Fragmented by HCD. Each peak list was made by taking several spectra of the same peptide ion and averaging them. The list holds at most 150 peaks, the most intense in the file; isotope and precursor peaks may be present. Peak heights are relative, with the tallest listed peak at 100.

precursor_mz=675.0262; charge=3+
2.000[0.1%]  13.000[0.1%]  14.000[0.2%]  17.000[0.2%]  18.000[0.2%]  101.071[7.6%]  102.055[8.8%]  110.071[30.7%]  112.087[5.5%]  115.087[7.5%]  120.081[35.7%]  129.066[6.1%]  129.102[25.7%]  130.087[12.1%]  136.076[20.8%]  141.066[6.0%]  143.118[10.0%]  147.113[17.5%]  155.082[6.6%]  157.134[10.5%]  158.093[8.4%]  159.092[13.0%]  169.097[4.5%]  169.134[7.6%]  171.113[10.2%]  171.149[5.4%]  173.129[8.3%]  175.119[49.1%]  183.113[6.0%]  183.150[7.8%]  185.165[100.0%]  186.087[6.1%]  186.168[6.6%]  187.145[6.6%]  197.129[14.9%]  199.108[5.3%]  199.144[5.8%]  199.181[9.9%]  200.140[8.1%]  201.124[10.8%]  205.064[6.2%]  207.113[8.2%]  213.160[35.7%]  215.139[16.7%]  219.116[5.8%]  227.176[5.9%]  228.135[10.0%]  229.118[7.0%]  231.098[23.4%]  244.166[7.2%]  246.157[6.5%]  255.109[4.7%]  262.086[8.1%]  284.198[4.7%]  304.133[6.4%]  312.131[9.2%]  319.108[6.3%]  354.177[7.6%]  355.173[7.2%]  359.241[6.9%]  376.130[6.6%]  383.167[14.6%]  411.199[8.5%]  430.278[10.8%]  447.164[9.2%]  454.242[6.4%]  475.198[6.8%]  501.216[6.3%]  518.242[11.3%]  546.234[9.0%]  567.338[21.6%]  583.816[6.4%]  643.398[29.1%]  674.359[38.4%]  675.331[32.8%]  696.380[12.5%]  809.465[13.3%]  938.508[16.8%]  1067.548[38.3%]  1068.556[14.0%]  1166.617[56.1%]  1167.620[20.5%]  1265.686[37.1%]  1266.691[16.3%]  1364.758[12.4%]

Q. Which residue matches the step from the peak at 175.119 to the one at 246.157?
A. They sit 71.038 apart, and that matches alanine (A) (residue mass 71.037).

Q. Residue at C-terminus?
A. That is arginine (R).

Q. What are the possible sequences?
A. VIAGGGGM[Oxidation]VVVEELEHALAR
Conf.: 0.99

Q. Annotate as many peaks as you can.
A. 175.12: y1 +R, 246.16: y2 +A, 359.24: y3 +L, 430.28: y4 +A, 567.34: y5 +H, 696.38: y6 +E, 809.47: y7 +L, 938.51: y8 +E, 1067.55: y9 +E, 1166.62: y10 +V, 583.82: y10^2+, 1265.69: y11 +V, 1364.76: y12 +V, 213.16: b2 +VI, 284.20: b3 +A, 158.09: y1-17, 185.17: a2, 101.07: internal-AG-28, 129.07: internal-AG, 171.15: internal-VV-28, 186.09: internal-AGG, 199.14: internal-VV, 201.12: internal-VE-28, 205.06: internal-GM[Oxidation], 229.12: internal-VE, 262.09: internal-GGM[Oxidation], 304.13: internal-GM[Oxidation]V, 319.11: internal-GGGM[Oxidation], 501.22: internal-EELE, 102.06: E immonium, 110.07: H immonium, 112.09: R-17 immonium, 186.17: a2 iso1, 1068.56: y9 iso1, 1167.62: y10 iso1, 1266.69: y11 iso1

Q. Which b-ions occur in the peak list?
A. b2 and b3.

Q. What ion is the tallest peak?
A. The annotation at m/z 185.165 is a2, which stands for the first 2 residues (VI), charge 1+, minus CO.

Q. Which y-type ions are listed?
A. y1, y2, y3, y4, y5, y6, y7, y8, y9, y10, y11 and y12.